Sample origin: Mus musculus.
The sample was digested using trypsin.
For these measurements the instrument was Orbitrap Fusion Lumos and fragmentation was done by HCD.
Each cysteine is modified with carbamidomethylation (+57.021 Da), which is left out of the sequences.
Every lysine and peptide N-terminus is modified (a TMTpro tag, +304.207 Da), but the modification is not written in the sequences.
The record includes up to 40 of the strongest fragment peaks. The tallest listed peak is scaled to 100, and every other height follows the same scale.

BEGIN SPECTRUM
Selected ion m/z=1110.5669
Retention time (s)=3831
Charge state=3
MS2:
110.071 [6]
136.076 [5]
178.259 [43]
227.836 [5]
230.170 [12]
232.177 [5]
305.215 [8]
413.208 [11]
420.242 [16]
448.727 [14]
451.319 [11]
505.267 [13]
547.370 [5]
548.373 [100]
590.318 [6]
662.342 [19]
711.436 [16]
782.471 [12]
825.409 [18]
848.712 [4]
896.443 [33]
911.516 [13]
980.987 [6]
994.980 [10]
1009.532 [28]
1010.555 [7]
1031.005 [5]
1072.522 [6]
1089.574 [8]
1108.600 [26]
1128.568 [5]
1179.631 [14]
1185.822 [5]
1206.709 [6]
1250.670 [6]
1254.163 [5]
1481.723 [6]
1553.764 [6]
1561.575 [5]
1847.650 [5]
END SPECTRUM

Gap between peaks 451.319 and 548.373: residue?
Measured gap 97.054 versus residue mass 97.053: a match to proline (P).

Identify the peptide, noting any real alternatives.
{"DGGQYALVAACAAGGQGHAM[+15.9949]IVEAYPK": "near certain, 99%"}

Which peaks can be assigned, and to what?
y1 = 451.319; y2 = 548.373; y3 = 711.436; y4 = 782.471; y5 = 911.516; b1 = 420.242; b4 = 662.342; b5 = 825.409; b6 = 896.443; b7 = 1009.532; b8 = 1108.600; b9 = 1179.631; b10 = 1250.670; b12 = 1481.723; b18++ = 994.980; y8-CH4SO = 1206.709; Imm-H = 110.071; Imm-Y = 136.076; intact tag = 305.215

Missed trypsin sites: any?
None.

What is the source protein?
Trifunctional enzyme subunit beta, mitochondrial (Hadhb, Q99JY0), residues 449 to 475.

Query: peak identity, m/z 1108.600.
For m/z 1108.600, the assignment is b8: the first 8 residues (DGGQYALV), charge 1+.